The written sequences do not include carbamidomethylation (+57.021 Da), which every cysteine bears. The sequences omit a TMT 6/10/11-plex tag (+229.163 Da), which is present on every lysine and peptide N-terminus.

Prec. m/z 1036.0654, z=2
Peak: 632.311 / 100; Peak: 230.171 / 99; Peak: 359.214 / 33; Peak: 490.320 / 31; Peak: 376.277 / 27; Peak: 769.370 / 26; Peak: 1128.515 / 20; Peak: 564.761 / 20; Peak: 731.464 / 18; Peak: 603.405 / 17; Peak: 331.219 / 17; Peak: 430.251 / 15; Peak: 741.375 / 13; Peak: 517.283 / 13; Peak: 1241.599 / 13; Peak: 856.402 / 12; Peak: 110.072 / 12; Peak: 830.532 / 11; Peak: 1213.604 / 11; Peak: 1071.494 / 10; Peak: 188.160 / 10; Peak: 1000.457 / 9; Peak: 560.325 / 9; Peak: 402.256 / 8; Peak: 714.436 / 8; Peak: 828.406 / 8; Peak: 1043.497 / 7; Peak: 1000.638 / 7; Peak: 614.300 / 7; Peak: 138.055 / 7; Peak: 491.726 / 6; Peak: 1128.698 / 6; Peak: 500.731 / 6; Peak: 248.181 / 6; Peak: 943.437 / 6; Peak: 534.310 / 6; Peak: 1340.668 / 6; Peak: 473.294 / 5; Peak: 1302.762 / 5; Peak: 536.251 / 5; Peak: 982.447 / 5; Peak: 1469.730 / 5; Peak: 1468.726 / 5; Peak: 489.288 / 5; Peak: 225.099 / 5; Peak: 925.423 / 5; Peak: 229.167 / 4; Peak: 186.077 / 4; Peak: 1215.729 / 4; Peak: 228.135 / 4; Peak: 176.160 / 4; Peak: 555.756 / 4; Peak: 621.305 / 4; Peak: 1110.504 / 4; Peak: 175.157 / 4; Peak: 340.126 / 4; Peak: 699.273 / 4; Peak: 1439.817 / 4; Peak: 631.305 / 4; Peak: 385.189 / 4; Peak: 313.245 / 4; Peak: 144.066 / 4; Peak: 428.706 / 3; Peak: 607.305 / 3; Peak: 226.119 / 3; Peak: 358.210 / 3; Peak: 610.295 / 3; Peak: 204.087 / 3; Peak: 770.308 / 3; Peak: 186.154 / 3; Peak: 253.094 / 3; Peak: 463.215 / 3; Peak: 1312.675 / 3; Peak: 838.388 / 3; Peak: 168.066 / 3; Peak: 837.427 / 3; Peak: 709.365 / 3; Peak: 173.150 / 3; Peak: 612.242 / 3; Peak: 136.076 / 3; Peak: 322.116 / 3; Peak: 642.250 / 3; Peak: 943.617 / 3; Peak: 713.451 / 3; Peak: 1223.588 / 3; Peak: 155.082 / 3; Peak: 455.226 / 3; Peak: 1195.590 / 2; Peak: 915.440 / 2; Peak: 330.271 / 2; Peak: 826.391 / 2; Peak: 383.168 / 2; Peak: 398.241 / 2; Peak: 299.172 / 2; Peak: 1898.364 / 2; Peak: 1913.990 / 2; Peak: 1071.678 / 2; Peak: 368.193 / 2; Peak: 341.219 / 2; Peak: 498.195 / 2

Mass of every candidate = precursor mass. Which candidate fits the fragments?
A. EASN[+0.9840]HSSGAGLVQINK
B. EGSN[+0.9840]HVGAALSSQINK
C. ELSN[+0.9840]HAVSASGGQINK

Answer: A, EASN[+0.9840]HSSGAGLVQINK.

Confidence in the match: 99%
Peak identities:
  110.072 imm H
  225.099 int(HS)
  228.135 int(VQ)
  230.171 tag ion
  253.094 int(N[+0.9840]H)
  299.172 int(GAGL)
  322.116 int(SN[+0.9840]H-H2O)
  331.219 a1
  340.126 int(SN[+0.9840]H)
  341.219 int(LVQ)
  359.214 b1
  376.277 y1
  398.241 int(GLVQ)
  402.256 a2
  430.251 b2
  473.294 y2-NH3
  489.288 a3
  490.320 y2
  491.726 b8-H2O(2+)
  500.731 b8(2+)
  517.283 b3
  536.251 b9(2+)
  555.756 b10-H2O(2+)
  564.761 b10(2+)
  603.405 y3
  614.300 b4-H2O
  621.305 b11(2+)
  632.311 b4
  713.451 y4-H2O
  714.436 y4-NH3
  731.464 y4
  741.375 a5
  769.370 b5
  828.406 a6
  830.532 y5
  838.388 b6-H2O
  856.402 b6
  915.440 a7
  925.423 b7-H2O
  943.437 b7
  943.617 y6
  982.447 b8-H2O
  1000.457 b8
  1000.638 y7
  1043.497 a9
  1071.494 b9
  1071.678 y8
  1110.504 b10-H2O
  1128.515 b10
  1128.698 y9
  1213.604 a11
  1215.729 y10
  1223.588 b11-H2O
  1241.599 b11
  1302.762 y11
  1312.675 a12
  1340.668 b12
  1439.817 y12
  1468.726 b13
  1469.730 b13 iso1